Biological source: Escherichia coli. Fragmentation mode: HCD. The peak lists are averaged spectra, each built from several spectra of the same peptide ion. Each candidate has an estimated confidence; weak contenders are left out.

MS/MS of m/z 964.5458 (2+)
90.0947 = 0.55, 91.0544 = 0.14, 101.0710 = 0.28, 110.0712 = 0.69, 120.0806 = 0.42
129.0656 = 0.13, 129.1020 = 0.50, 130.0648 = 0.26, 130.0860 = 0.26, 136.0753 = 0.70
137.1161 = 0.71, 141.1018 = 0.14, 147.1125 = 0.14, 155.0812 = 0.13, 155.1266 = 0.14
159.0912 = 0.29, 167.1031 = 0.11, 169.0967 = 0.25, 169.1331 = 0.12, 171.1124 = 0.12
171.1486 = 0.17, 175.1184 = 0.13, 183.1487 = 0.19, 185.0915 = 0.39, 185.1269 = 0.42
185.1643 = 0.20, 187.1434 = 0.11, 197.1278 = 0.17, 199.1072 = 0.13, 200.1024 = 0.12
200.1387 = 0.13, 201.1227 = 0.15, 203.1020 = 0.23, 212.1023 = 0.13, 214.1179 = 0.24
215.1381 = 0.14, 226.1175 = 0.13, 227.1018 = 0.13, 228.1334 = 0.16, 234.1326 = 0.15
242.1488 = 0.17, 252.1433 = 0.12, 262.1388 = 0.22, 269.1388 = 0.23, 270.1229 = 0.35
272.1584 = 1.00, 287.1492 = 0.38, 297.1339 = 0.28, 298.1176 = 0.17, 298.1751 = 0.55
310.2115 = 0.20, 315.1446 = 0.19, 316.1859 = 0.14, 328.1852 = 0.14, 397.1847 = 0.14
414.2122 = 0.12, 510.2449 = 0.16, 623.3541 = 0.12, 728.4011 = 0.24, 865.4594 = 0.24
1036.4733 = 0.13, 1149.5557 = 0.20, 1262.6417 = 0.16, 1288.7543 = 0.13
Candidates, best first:
  QWVNLPLVLHGASGLSTK[Label:13C(6)15N(2)] 90%
Modifications: a heavy SILAC label on K18; Monoisotopic mass: 1927.0771 Da; Matched intensity: 27%; Backbone bonds with an ion: 5 of 17; Source protein: D-tagatose-1,6-bisphosphate aldolase subunit GatY (gatY, P0C8J6); Order not fixed by the main ion series: Q1-W2, N4-L9, G11-T17
Annotation:
101.07 a1
110.07 H immonium
137.12 y1-H2O
155.13 y1
159.09 W immonium
287.15 a2
297.13 b2-H2O
298.12 b2-NH3
310.21 int PLV
315.14 b2
397.18 b3-NH3
414.21 b3
510.24 b4-H2O
728.40 y8
865.46 y9